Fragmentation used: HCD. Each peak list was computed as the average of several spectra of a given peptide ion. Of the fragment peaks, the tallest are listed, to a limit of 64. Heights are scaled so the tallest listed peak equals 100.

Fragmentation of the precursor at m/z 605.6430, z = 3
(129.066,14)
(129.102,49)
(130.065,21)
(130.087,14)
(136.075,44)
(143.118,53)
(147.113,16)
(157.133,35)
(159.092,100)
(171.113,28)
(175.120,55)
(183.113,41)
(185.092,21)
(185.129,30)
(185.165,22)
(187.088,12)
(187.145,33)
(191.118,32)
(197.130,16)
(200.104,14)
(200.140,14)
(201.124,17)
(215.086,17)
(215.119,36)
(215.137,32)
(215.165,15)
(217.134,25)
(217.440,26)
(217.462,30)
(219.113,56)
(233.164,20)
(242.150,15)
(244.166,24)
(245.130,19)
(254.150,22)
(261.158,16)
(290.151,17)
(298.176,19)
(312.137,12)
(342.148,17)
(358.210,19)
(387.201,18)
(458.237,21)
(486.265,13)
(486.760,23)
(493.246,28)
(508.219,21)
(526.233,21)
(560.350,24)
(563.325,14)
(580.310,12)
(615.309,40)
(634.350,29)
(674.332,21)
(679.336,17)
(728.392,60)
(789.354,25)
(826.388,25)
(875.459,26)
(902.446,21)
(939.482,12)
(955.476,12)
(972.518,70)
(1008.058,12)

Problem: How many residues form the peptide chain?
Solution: Its length is 15 residues.

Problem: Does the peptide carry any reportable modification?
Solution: Yes (cyclisation to pyroglutamate on E1).

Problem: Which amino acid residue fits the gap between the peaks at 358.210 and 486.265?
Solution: Subtraction gives 128.055, which matches the residue mass of glutamine (Q) (128.059).

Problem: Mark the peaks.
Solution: {"y1-H2O": 129.102, "y1-NH3": 130.087, "y1": 147.113, "imm(W)": 159.092, "a2": 183.113, "y2": 244.166, "b3": 342.148, "y3": 358.210, "y4": 486.265, "y8++": 486.760, "b5-H2O": 526.233, "y5": 615.309, "y6": 728.392, "y7": 875.459, "y8-NH3": 955.476, "y8": 972.518}

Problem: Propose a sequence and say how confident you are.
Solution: E(pyro)VMTTLWPFLEQNPK
Confidence: almost certain

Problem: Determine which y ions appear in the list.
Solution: y1, y2, y3, y4, y5, y6, y7 and y8.

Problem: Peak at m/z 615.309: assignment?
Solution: Identity of m/z 615.309: y5 - the last 5 residues (EQNPK), charge 1+.

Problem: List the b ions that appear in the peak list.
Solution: b3.

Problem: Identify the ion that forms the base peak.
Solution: The identity of the m/z 159.092 peak is imm(W): the immonium ion of tryptophan.